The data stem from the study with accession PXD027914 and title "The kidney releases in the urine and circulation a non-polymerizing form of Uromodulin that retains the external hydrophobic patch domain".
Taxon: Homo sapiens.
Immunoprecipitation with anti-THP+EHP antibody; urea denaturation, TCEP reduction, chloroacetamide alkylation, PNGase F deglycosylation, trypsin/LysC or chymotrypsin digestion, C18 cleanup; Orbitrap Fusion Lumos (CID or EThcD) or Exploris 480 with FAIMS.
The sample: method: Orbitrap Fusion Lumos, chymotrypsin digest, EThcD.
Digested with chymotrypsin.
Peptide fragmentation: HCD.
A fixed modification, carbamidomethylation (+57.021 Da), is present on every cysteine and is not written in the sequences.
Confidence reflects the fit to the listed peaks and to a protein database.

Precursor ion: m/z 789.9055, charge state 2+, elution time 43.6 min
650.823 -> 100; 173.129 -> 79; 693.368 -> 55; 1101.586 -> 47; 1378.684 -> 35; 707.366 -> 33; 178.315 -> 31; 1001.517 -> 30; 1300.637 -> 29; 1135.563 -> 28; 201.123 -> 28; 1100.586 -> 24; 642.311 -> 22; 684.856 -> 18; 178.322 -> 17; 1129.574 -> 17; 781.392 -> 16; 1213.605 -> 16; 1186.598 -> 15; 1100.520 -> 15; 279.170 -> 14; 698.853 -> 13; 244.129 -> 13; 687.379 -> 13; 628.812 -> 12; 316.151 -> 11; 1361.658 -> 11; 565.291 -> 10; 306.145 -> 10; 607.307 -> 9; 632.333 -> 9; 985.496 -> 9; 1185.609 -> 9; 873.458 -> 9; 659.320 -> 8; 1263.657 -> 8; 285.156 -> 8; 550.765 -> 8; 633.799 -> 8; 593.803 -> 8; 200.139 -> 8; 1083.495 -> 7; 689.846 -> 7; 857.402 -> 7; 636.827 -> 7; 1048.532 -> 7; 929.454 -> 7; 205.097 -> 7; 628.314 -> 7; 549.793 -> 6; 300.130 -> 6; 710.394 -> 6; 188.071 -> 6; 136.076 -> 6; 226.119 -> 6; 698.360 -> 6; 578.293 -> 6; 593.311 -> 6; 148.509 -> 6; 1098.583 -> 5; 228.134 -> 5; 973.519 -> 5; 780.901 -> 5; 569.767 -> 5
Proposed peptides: {"TVDKSRWQQGNIF": 0.99}
Calculated monoisotopic mass: 1577.7950 Da
Intensity explained: 66%
Protein match: Immunoglobulin heavy constant gamma 3 (IGHG3, P01860)
Protein positions: 341-353
Residues the ladder does not order: T1-V2
Ions assigned:
650.823 -> 100 b11++; 173.129 -> 79 a2; 693.368 -> 55 ?; 1101.586 -> 47 a9; 1378.684 -> 35 y11; 707.366 -> 33 b12++; 178.315 -> 31 ?; 1001.517 -> 30 b8; 1300.637 -> 29 b11; 1135.563 -> 28 y9; 201.123 -> 28 b2; 1100.586 -> 24 ?; 642.311 -> 22 b11-NH3++; 684.856 -> 18 ?; 178.322 -> 17 ?; 1129.574 -> 17 b9; 781.392 -> 16 p-NH3++; 1213.605 -> 16 ?; 1186.598 -> 15 b10; 1100.520 -> 15 ?; 279.170 -> 14 y2; 698.853 -> 13 b12-NH3++; 244.129 -> 13 internal DK; 687.379 -> 13 b6; 628.812 -> 12 ?; 316.151 -> 11 b3; 1361.658 -> 11 y11-NH3; 565.291 -> 10 b9++; 306.145 -> 10 ?; 607.307 -> 9 ?; 632.333 -> 9 y10++; 985.496 -> 9 ?; 1185.609 -> 9 ?; 873.458 -> 9 b7; 659.320 -> 8 ?; 1263.657 -> 8 y10; 285.156 -> 8 internal GNI; 550.765 -> 8 ?; 633.799 -> 8 ?; 593.803 -> 8 b10++; 200.139 -> 8 internal NI-CO; 1083.495 -> 7 ?; 689.846 -> 7 y11++; 857.402 -> 7 ?; 636.827 -> 7 ?; 1048.532 -> 7 y8; 929.454 -> 7 ?; 205.097 -> 7 ?; 628.314 -> 7 ?; 549.793 -> 6 ?; 300.130 -> 6 internal QGN; 710.394 -> 6 ?; 188.071 -> 6 ?; 136.076 -> 6 ?; 226.119 -> 6 ?; 698.360 -> 6 b12-H2O++; 578.293 -> 6 y5; 593.311 -> 6 ?; 148.509 -> 6 ?; 1098.583 -> 5 ?; 228.134 -> 5 internal NI; 973.519 -> 5 a8; 780.901 -> 5 p-H2O++; 569.767 -> 5 ?